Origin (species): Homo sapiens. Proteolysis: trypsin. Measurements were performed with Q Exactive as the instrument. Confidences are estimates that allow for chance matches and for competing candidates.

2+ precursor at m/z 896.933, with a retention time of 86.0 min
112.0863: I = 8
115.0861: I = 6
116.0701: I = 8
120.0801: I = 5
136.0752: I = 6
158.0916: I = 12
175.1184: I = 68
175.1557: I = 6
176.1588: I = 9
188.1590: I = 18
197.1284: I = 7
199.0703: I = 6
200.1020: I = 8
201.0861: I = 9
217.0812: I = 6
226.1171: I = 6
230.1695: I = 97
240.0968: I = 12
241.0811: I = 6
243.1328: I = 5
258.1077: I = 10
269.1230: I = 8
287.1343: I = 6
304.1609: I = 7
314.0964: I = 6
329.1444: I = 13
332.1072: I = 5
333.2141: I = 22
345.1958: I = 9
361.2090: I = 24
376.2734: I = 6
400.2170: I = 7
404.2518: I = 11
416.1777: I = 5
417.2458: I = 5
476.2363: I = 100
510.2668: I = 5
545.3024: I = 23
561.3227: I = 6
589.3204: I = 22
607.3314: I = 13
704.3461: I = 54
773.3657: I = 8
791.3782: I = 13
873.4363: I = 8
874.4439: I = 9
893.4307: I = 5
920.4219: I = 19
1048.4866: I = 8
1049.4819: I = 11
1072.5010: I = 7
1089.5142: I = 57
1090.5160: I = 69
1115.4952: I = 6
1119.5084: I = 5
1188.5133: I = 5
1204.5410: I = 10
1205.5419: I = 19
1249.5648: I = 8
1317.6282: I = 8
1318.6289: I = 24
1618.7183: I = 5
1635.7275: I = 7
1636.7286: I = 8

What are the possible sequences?
1) (tmt)-MDLN(deam)SEQAEQLER (99%)

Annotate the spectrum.
112.0863 is immonium R-17, 158.0916 is y1-17, 175.1184 is y1, 199.0703 is internal SE-18, 200.1020 is internal QA, 201.0861 is internal AE, 217.0812 is internal SE, 230.1695 is tag ion, 240.0968 is internal EQ-18, 243.1328 is internal LE, 258.1077 is internal EQ, 287.1343 is y2-17, 304.1609 is y2, 314.0964 is internal N(deam)SE-18, 329.1444 is internal EQA, 332.1072 is internal N(deam)SE, 333.2141 is a1, 361.2090 is b1, 400.2170 is y3-17, 416.1777 is internal SEQA, 417.2458 is y3, 476.2363 is b2, 545.3024 is y4, 561.3227 is a3, 589.3204 is b3, 704.3461 is b4, 773.3657 is b5-18, 791.3782 is b5, 873.4363 is y7, 874.4439 is y7 13C, 920.4219 is b6, 1048.4866 is b7, 1049.4819 is b7 13C, 1089.5142 is y9, 1090.5160 is y9 13C, 1119.5084 is b8, 1204.5410 is y10, 1317.6282 is y11

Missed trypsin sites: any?
No, none.

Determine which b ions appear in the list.
b1, b2, b3, b4, b5, b6, b7 and b8.

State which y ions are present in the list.
y1, y2, y3, y4, y7, y9, y10 and y11.

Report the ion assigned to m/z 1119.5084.
The ion b8 accounts for m/z 1119.5084: the first 8 residues (MDLNSEQA), charge 1+.